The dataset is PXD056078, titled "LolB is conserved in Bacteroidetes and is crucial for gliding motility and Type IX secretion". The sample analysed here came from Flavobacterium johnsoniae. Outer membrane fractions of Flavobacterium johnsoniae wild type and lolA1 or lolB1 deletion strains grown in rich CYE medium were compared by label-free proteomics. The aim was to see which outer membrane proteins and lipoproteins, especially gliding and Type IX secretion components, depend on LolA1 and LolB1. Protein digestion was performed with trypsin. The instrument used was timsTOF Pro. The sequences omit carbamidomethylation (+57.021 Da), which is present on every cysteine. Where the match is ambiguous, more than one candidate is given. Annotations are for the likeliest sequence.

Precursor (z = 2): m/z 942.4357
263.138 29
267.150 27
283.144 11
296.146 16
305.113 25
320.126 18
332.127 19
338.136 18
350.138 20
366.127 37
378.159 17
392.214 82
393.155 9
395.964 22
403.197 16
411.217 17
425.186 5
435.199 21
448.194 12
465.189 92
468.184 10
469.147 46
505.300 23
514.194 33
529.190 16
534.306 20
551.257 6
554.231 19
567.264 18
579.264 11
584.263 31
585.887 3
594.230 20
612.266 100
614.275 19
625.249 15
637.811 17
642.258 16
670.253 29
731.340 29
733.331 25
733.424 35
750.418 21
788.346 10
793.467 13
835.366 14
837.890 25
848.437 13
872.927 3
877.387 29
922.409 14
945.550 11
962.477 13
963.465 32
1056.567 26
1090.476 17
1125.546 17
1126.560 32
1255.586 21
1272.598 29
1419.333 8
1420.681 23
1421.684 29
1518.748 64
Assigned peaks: 392.214 = y4, 505.300 = y5, 848.437 = y8, 962.477 = y9, 1125.546 = y10, 1272.598 = y11, 1518.748 = y13, 366.127 = b3, 465.189 = b4, 612.266 = b5, 922.409 = b7, 1255.586 = y11-NH3, 338.136 = a3
Ranked matches: {"SDYVFFYNDDLLSSAK": "99%"}
Elemental formula: C87H122N18O29
Monoisotopic mass: 1882.8625 Da
Precursor mass error: -3.0 ppm
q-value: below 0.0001
Protein: SusC-like TonB-dependent receptor (Fjoh_3945, A5FCW4)
Organism: Flavobacterium johnsoniae
Precursor neutral mass: 1882.857 Da